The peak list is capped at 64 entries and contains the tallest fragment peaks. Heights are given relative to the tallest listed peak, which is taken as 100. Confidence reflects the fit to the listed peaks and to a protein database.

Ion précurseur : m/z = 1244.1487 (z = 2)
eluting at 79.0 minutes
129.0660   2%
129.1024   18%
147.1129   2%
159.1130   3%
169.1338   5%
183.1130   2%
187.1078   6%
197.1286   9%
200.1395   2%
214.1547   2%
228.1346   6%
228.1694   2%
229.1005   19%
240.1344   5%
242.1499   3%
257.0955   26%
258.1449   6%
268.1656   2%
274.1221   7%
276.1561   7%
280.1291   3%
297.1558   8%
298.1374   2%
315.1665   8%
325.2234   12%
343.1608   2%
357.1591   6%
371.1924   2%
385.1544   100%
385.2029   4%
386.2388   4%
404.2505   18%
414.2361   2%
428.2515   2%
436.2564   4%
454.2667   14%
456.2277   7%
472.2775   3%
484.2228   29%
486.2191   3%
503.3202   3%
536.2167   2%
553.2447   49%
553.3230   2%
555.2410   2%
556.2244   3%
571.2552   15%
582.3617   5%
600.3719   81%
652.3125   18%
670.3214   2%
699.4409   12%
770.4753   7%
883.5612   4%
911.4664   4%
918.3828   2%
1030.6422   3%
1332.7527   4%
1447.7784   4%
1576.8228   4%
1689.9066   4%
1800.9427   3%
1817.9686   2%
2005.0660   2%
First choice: C[Pyro-carbamidomethyl]IQVSVQLEDSSQFLAVPVKEK
Assignment confidence: 0.75
Peak identities: 129.1024 y1-H2O; 147.1129 y1; 159.1130 VS-CO internal; 169.1338 VP-CO internal; 187.1078 VS internal; 197.1286 VP internal; 200.1395 QV-CO internal; 214.1547 IQ-CO internal; 228.1346 QV internal; 228.1694 VK internal; 229.1005 a2; 242.1499 IQ internal; 257.0955 b2; 258.1449 y2-H2O; 268.1656 AVP internal; 276.1561 y2; 297.1558 QVS-H2O internal; 315.1665 QVS internal; 325.2234 PVK internal; 357.1591 a3; 371.1924 QLE internal; 385.1544 b3; 386.2388 y3-H2O; 404.2505 y3; 414.2361 QVSV internal; 428.2515 IQVS internal; 454.2667 PVKE internal; 456.2277 a4; 484.2228 b4; 486.2191 QLED internal; 503.3202 y4; 553.2447 b5-H2O; 571.2552 b5; 582.3617 y5-H2O; 600.3719 y5; 652.3125 b6-H2O; 670.3214 b6; 699.4409 y6; 770.4753 y7; 883.5612 y8; 911.4664 b8; 1332.7527 y12; 1447.7784 y13; 1576.8228 y14; 1689.9066 y15; 1800.9427 y16-NH3; 1817.9686 y16

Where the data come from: Digestion enzyme: trypsin. Instrument: Q Exactive; fragmentation: HCD.